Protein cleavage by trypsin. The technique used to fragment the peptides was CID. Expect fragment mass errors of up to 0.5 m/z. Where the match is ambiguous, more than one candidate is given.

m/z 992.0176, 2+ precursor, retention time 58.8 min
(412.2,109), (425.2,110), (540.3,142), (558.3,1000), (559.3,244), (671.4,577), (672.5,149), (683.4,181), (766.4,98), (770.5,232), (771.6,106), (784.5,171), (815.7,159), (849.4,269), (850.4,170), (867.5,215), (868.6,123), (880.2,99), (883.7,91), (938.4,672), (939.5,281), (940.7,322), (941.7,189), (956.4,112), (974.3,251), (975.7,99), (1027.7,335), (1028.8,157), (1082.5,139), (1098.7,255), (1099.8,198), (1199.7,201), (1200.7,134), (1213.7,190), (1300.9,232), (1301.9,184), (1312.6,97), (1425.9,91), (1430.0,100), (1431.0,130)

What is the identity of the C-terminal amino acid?
K (lysine).

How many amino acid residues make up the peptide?
19 residues in total.

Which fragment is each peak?
* 558.3 = y5
* 671.4 = y6 +L
* 770.5 = y7 +V
* 883.7 = y8 +I
* 940.7 = y9 +G
* 1027.7 = y10 +S
* 1098.7 = y11 +A
* 1199.7 = y12 +T
* 1300.9 = y13 +T
* 1430.0 = y14 +E
* 815.7 = y16(2+) +AE
* 880.2 = y17(2+) +E
* 425.2 = b4
* 683.4 = b6 +EE
* 784.5 = b7 +T
* 956.4 = b9 +TA
* 1213.7 = b12 +SGI
* 1312.6 = b13 +V
* 1425.9 = b14 +L
* 540.3 = y5-H2O
* 766.4 = b7-H2O
* 867.5 = b8-H2O
* 938.4 = b9-H2O
* 1082.5 = b11-H2O
* 559.3 = y5 13C
* 672.5 = y6 13C
* 771.6 = y7 13C
* 868.6 = b8-H2O 13C
* 941.7 = y9 13C
* 1028.8 = y10 13C
* 1099.8 = y11 13C
* 1200.7 = y12 13C
* 1301.9 = y13 13C

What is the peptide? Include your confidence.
{"(-17.03)-QLEAEETTASGIVLPGKEK": 0.99}

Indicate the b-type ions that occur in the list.
b4, b6, b7, b9, b12, b13 and b14.

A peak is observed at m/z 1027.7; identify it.
Identity of m/z 1027.7: y10 - the last 10 residues (SGIVLPGKEK), charge 1+.

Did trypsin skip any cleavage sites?
Yes: after K17 (1 in all).